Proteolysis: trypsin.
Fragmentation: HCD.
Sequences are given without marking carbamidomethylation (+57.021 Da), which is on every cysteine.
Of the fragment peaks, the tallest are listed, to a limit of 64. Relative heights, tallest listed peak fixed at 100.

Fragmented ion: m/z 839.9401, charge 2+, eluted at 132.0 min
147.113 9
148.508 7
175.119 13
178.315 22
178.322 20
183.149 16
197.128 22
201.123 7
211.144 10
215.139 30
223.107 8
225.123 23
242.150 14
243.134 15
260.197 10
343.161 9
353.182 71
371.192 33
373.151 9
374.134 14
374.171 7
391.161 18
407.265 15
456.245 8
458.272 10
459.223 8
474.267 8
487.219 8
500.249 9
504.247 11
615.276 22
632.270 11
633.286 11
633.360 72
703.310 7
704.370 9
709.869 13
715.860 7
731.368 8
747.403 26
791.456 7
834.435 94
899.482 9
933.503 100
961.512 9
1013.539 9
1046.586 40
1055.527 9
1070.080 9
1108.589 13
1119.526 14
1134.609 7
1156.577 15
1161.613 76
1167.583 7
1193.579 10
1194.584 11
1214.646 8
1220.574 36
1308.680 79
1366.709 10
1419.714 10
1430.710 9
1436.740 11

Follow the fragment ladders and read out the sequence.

Precursor m/z = 839.9401, charge = 2+, neutral mass = 1677.866 Da.

y series read C-terminus first; origin at water plus a proton (19.018):
y1 147.113: +128.095 = K
y2 260.197: +113.084 = L/I
y3 407.265: +147.068 = F
y5 633.360: +226.095 = a gap that may be E + P (this step gives no order)
y6 747.403: +114.043 = N
y7 834.435: +87.032 = S
y8 933.503: +99.068 = V
y9 1046.586: +113.083 = L/I
y10 1161.613: +115.027 = D
y11 1308.680: +147.067 = F
y12 1436.740: +128.060 = Q
Gap between the last y ion and the whole peptide (MH+): 242.13 = a gap that may be E + L/I, or K + N (this step gives no order)

b series, read from the N-terminus, beginning at a proton (1.007):
b2 243.134: +242.127 = a gap that may be E + L/I, or K + N (this step gives no order)
b3 371.192: +128.058 = Q
b5 633.286: +262.094 = a gap that may be D + F, or M + M (this step gives no order)

Sequence with mass gaps: <gap 242.127>QFDLVSN<gap 226.095>FLK. Read L as L or I.

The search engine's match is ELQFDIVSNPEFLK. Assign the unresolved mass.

EL weighs 242.127, for the gap of 242.127.
PE weighs 226.095, for the gap of 226.095.
Its calculated mass is 1677.861 Da, and the precursor gives 1677.866.

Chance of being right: 0.99
Fragment annotation: y1 at 147.113, a2 at 215.139, b2-H2O at 225.123, internal LQ at 242.150, b2 at 243.134, y2 at 260.197, b3-H2O at 353.182, b3 at 371.192, internal PEF at 374.171, internal QFD at 391.161, y3 at 407.265, b4-H2O at 500.249, internal LQFD at 504.247, b5-H2O at 615.276, b5 at 633.286, y5 at 633.360, y12-H2O++ at 709.869, y6 at 747.403, y7 at 834.435, y8 at 933.503, y9 at 1046.586, y10 at 1161.613, y11 at 1308.680, y12-NH3 at 1419.714, y12 at 1436.740